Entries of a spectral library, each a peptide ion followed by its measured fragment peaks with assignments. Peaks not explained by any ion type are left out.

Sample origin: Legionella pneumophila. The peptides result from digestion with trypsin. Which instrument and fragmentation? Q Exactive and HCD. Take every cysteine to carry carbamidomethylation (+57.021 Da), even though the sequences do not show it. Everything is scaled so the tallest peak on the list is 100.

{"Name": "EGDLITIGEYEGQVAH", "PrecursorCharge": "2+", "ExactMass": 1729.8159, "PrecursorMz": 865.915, "mz": [136.076,156.077,171.113,187.144,215.139,227.114,284.087,302.098,387.188,397.172,415.182,511.263,611.305,640.305,803.369,989.433,1102.517,1203.565], "intensity": [19,25,18,18,25,16,30,64,35,29,54,23,41,15,15,100,30,76], "ion": ["imm. Y","y1","int IG","int IT-CO","int IT","y2","b3-H2O","b3","a4","b4-H2O","b4","y5","b6-H2O","y6","y7","y9","y10","y11"]}
Assignment confidence: firm, 99%

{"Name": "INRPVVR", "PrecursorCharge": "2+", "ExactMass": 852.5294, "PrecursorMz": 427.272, "mz": [112.087,158.092,175.119,228.134,384.235,418.758,470.309,580.357,609.383,651.430,679.426,723.427], "intensity": [11,13,100,8,21,17,51,16,13,23,30,44], "ion": ["imm. R-NH3","y1-NH3","y1","b2","b3","precursor-NH3^2+","y4","b5","y5-NH3","a6","b6","y6-NH3"]}
Assignment confidence: good, 95%

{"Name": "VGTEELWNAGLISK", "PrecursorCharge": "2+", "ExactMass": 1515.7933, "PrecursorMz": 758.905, "mz": [129.102,147.113,234.145,242.150,343.198,347.229,369.177,517.335,702.415,888.495,1001.579,1130.622], "intensity": [60,67,50,28,29,59,29,26,47,100,49,29], "ion": ["a2","y1","y2","int AGL","y7-NH3^2+","y3","b4-H2O","y5","y7","y8","y9","y10"]}
Assignment confidence: firm, 99%